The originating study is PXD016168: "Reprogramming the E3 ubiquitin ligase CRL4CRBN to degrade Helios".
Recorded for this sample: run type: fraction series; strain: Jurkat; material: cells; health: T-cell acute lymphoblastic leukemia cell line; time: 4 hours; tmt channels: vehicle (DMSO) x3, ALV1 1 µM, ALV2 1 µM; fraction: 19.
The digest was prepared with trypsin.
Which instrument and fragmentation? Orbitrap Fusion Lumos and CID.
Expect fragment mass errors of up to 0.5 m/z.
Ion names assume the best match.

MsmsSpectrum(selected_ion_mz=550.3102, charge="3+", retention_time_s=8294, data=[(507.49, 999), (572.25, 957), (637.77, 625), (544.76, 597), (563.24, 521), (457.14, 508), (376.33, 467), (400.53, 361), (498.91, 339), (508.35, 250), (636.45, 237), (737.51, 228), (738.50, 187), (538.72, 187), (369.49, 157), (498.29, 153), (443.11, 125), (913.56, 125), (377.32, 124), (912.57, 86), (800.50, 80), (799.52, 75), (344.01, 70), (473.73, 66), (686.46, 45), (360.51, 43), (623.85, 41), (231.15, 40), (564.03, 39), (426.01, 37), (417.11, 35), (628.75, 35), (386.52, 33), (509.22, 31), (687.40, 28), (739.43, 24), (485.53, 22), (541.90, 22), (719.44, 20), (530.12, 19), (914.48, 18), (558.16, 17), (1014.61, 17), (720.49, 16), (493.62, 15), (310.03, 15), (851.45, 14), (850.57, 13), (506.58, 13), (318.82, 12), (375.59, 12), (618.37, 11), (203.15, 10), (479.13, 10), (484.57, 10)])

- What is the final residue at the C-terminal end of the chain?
  The residue is lysine (K).

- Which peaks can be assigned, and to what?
  b4 2+ at 344.01, y4 2+ at 369.49, y1 at 376.33, y1 isotope at 377.32, b5 2+ at 400.53, y5 2+ at 426.01, b6 2+ at 457.14, b7-H2O 2+ at 498.29, y2 or b7 2+ at 507.49, prec-H2O 3+ at 544.76, b8 2+ at 572.25, y3 at 636.45, b9 2+ at 637.77, b4 at 686.46, y4 at 737.51, b5 at 799.52, y5 at 850.57, b6 at 912.57

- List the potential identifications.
  1. [TMT6plex]-HGFDLLTEMK[TMT6plex]	0.99

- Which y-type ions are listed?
  y1, y3, y4 and y5.

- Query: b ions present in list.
  b4, b5, b6, b8 and b9.

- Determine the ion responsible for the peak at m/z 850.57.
  You are looking at y5 at m/z 850.57, which corresponds to the last 5 residues (LTEMK), charge 1+.